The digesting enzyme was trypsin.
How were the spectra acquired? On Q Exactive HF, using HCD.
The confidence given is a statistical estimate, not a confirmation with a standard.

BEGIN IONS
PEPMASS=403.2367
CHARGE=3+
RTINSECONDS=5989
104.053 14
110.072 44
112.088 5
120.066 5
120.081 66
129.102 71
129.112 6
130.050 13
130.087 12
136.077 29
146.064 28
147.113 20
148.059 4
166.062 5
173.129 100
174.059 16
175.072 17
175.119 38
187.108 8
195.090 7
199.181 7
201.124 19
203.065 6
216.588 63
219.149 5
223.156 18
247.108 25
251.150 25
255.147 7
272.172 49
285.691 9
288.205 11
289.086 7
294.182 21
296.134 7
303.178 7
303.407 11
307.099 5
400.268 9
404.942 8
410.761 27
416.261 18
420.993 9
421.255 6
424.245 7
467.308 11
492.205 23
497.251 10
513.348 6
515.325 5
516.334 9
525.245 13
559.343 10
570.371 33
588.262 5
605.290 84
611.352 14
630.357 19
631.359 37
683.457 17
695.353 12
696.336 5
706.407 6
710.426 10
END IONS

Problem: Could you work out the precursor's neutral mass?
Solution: Evaluating 3 × (m/z − 1.00728) gives 1206.688 Da.

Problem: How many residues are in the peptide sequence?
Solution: A total of 10 residues.

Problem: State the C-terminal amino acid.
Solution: Arginine, written R.

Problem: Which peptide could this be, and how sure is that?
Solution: (pyro)-QYLHIGLKPR
Confidence in the match: 0.99

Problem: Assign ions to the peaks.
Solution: 110.072: Imm-H, 112.088: Imm-R-NH3, 129.112: Imm-R, 136.077: Imm-Y, 175.119: y1, 247.108: a2, 255.147: y2-NH3, 272.172: y2, 285.691: y5^2, 400.268: y3, 410.761: y7^2, 421.255: internal-LHIG, 467.308: y8^2, 497.251: a4, 513.348: y4, 525.245: b4, 570.371: y5, 683.457: y6, 695.353: b6

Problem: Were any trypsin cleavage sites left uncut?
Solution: No site was missed.

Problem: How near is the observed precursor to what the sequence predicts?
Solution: Calculated m/z: 403.2364; error: +0.8 ppm.

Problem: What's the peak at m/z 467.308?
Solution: m/z 467.308 is labelled y8^2, which refers to the last 8 residues (LHIGLKPR), charge 2+.